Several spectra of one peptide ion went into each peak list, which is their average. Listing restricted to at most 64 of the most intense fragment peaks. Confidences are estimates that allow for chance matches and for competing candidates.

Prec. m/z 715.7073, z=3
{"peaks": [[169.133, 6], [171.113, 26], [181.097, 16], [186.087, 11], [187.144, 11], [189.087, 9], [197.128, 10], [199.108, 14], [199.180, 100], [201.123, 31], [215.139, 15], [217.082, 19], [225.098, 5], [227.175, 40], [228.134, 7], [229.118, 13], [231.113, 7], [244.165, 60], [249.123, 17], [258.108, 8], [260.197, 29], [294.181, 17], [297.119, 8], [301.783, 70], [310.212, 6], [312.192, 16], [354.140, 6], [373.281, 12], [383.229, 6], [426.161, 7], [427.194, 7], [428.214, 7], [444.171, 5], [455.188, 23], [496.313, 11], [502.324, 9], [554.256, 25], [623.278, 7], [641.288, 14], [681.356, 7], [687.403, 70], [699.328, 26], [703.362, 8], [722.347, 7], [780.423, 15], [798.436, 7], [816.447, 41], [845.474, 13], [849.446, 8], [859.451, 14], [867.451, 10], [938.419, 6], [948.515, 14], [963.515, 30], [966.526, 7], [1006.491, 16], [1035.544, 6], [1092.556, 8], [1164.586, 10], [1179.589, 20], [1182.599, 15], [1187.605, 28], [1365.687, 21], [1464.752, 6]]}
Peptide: LLTSEHVSVSEFEGQEILK (0.99)
Modifications: none | Theoretical neutral mass: 2144.1001 Da | Species: Escherichia coli | Order not shown by the fragments: T3-H6, G14-Q15, L18-K19
Marked peaks:
260.20 y2
373.28 y3
187.14 y3++
502.32 y4
687.40 y6
816.45 y7
963.52 y8
1092.56 y9
1179.59 y10
1365.69 y12
1464.75 y13
227.18 b2
681.36 b6
780.42 b7
867.45 b8
966.53 b9
1182.60 b11
798.44 y7-H2O
310.21 b3-H2O
849.45 b8-H2O
948.52 b9-H2O
1035.54 b10-H2O
1164.59 b11-H2O
199.18 a2
186.09 internal GQ
189.09 internal TS
197.13 internal LT-H2O
215.14 internal LT
217.08 internal SE
258.11 internal QE
354.14 internal SEH
428.21 internal GQEI
444.17 internal EGQE
455.19 internal TSEH

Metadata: The sample material stems from Escherichia coli. Acquired with HCD fragmentation.